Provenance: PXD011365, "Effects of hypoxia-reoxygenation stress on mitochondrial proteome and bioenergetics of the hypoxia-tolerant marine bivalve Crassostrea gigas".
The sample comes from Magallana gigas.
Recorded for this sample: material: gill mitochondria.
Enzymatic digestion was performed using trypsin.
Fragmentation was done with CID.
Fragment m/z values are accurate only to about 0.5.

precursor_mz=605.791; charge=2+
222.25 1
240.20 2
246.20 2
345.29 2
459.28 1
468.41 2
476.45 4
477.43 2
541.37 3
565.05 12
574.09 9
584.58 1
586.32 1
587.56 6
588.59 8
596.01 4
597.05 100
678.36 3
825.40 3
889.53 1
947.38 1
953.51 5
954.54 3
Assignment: EKQM[Oxidation]AMMVAR
Chance of being right: 95%
Other contenders: EKQMAM[Oxidation]MVAR (5%)
Modifications: oxidation on M4
Chemical formula: C48H87N15O15S3
Calculated mass: 1209.5668 Da
Intensity explained: 73%
Precursor neutral mass: 1209.567 Da
Order taken from the database: A5-M6, A9-R10
Explained peaks under the best match: 246.20 is y2 | 345.29 is y3 | 476.45 is y4 | 678.36 is y6 | 825.40 is y7 | 953.51 is y8 | 541.37 is y9(2+) | 459.28 is y4-NH3 | 240.20 is b2-H2O | 586.32 is b5-H2O | 597.05 is parent-H2O(2+) | 954.54 is y8 M+1